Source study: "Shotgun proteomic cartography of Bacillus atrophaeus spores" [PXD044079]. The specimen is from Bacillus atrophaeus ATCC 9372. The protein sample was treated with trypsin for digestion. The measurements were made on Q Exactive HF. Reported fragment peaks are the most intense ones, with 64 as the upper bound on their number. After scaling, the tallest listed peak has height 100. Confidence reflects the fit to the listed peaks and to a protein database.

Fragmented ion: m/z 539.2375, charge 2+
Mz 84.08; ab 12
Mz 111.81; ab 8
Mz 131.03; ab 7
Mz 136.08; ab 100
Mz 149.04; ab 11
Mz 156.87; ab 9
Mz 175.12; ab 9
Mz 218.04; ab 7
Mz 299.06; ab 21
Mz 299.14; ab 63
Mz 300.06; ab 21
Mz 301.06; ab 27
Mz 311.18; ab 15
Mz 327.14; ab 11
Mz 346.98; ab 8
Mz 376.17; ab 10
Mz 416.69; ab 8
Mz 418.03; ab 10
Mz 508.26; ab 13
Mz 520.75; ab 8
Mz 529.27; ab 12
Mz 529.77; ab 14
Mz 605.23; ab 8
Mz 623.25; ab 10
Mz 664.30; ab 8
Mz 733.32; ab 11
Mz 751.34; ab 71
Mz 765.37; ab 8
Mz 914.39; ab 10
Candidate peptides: {"YYSMDRDK": "good, 90%"}
Modified residues: none
Formula: C46H68N12O16S
Calculated mass: 1076.4597 Da
Bonds covered: 3 of 7
From protein: 2,3-bisphosphoglycerate-independent phosphoglycerate mutase (gpmI, A0ABN3ZDW6)
Protein positions: 186-193
Species: Bacillus atrophaeus
Ions assigned: 664.30 = y5 | 751.34 = y6 +S | 376.17 = y6^2 | 914.39 = y7 +Y | 327.14 = b2 +YY | 733.32 = y6-18 | 299.14 = a2 | 84.08 = imm(K-17) | 136.08 = imm(Y)